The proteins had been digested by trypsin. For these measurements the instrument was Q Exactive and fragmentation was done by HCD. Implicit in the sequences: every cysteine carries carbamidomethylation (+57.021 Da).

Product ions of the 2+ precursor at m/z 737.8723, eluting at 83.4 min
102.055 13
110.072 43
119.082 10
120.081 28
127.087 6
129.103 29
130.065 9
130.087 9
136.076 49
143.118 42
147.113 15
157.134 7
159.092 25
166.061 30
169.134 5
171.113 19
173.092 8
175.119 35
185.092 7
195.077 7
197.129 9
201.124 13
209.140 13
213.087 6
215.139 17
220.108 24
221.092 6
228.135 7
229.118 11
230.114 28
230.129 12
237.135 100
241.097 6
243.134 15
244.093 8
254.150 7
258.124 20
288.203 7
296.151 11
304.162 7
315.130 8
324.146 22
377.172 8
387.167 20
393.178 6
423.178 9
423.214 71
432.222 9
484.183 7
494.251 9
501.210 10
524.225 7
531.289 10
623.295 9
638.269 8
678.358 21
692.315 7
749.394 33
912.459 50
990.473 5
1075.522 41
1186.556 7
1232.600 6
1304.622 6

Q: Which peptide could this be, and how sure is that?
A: GITQYYAFVQER (99%)

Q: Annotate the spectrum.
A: 175.12 is y1 +R, 304.16 is y2 +E, 432.22 is y3 +Q, 531.29 is y4 +V, 678.36 is y5 +F, 749.39 is y6 +A, 912.46 is y7 +Y, 1075.52 is y8 +Y, 1304.62 is y10 +TQ, 171.11 is b2 +GI, 1186.56 is y9-NH3, 254.15 is b3-H2O, 143.12 is a2, 393.18 is int(TQY), 102.06 is Imm-E, 120.08 is Imm-F, 136.08 is Imm-Y

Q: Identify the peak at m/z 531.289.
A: m/z 531.289 is y4: the last 4 residues (VQER), charge 1+.